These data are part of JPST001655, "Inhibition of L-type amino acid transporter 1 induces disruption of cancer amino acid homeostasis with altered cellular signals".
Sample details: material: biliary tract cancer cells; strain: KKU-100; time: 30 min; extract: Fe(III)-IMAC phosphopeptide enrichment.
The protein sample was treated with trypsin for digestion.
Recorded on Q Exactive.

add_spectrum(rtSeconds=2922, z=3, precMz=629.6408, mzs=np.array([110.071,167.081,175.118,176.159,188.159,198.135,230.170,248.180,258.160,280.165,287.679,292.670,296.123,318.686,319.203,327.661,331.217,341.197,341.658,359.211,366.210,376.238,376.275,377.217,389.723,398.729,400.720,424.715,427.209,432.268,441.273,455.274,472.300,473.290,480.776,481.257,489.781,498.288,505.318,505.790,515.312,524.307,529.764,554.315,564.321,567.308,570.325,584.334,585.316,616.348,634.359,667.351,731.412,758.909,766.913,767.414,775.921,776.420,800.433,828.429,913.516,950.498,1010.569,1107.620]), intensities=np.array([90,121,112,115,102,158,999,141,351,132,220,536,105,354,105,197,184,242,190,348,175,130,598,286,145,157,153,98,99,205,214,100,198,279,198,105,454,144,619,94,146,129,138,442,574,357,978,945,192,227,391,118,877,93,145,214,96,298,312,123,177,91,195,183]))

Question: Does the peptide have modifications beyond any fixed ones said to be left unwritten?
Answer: Yes, record a TMT 6/10/11-plex tag on the N-terminus, phosphorylation on S3, phosphorylation on S7 and a TMT 6/10/11-plex tag on K11.

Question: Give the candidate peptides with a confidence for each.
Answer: [TMT6plex]-ERS[Phospho]PPLS[Phospho]PEEK[TMT6plex]
Certainty: firm, 99%

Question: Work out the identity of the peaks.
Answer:
whole tag	230.170
b2^2+	258.160
b3-98^2+	292.670
a1	331.217
b4-98^2+	341.197
b3^2+	341.658
b1	359.211
y4^2+	366.210
y1	376.275
b5-98^2+	389.723
y5-98^2+	400.720
b2-17	498.288
y2	505.318
y7-98^2+	505.790
b2	515.312
b7-98^2+	529.764
y8-98^2+	554.315
b3-98	584.334
y3-18	616.348
y3	634.359
y4	731.412
y5-98	800.433
y6-98	913.516
y7-98	1010.569
y8-98	1107.620

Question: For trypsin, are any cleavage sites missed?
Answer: The number of missed sites is 1: after R2.

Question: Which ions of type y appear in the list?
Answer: y1, y2, y3 and y4.

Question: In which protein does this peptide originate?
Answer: Jouberin (AHI1, Q8N157), residues 1121 to 1131.